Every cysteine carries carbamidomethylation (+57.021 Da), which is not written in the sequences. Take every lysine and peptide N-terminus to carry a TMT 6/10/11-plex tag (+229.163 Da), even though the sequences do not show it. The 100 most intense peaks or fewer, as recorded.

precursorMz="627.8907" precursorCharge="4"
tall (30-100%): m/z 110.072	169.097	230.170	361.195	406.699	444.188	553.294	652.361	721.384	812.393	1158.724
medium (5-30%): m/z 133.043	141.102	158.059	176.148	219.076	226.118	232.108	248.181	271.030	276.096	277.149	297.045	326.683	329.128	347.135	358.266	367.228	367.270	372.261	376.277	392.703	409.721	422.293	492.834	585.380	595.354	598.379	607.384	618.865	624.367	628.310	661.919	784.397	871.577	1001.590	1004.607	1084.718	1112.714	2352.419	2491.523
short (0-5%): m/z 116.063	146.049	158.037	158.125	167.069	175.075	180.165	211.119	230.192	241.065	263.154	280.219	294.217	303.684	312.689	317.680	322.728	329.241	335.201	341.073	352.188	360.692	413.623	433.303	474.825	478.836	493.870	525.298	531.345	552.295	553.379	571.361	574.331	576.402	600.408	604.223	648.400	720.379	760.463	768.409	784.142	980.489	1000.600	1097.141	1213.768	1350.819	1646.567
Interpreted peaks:
376.28 → y1
367.27 → y2++
531.35 → y5++
1158.72 → y6
648.40 → y7++
294.22 → b1++
322.73 → b2++
372.26 → b3++
871.58 → b4
492.83 → b5++
1112.71 → b6
1213.77 → b7
607.38 → b7++
1350.82 → b8
358.27 → y1-H2O
571.36 → y6-NH3++
598.38 → b7-H2O++
1084.72 → a6
110.07 → imm(H)
230.17 → whole tag
Candidate sequences:
1. KGVQLQTHPNVDKK (firm, 99%)
Mods: only the fixed ones; Calculated mass: 2507.5359 Da; Precursor mass error: -0.9 ppm; Cleavages seen: 11 of 13; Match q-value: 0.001; From protein: Coatomer subunit delta (ARCN1, P48444); Protein's organism: Homo sapiens; Precursor neutral mass: 2507.534 Da

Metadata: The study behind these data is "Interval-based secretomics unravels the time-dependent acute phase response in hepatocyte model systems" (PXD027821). This one is from Homo sapiens. Conditions of this sample: material: secretome (cell culture supernatant). The digestion used trypsin. Instrument used: Q Exactive.